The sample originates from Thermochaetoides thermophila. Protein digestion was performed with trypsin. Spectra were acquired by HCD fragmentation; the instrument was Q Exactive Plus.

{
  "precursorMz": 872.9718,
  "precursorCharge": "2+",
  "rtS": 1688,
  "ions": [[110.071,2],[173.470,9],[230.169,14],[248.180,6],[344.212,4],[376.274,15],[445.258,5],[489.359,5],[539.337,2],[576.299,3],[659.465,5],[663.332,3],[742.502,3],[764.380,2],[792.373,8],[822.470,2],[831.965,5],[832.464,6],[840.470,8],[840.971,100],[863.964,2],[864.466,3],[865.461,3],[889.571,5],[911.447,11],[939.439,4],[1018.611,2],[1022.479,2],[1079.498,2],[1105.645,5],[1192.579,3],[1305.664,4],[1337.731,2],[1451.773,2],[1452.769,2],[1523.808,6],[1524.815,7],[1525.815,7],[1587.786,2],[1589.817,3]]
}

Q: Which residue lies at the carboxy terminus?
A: K, that is, lysine.

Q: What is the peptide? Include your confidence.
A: (+229.16)-NTMSEFM(+15.99)GLIK(+229.16)
Est. probability: 0.99

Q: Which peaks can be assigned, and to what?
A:
230.169 → intact tag
344.212 → b1
376.274 → y1
445.258 → b2
489.359 → y2
576.299 → b3
659.465 → y4
663.332 → b4
742.502 → y5-CH4SO
764.380 → a5
792.373 → b5
840.971 → parent-CH4SO^2
863.964 → parent-H2O^2
864.466 → parent-H2O^2 isotope
889.571 → y6-CH4SO
911.447 → a6
939.439 → b6
1018.611 → y7-CH4SO
1022.479 → b7-CH4SO
1079.498 → b8-CH4SO
1105.645 → y8-CH4SO
1192.579 → b9-CH4SO
1305.664 → b10-CH4SO
1337.731 → y10-CH4SO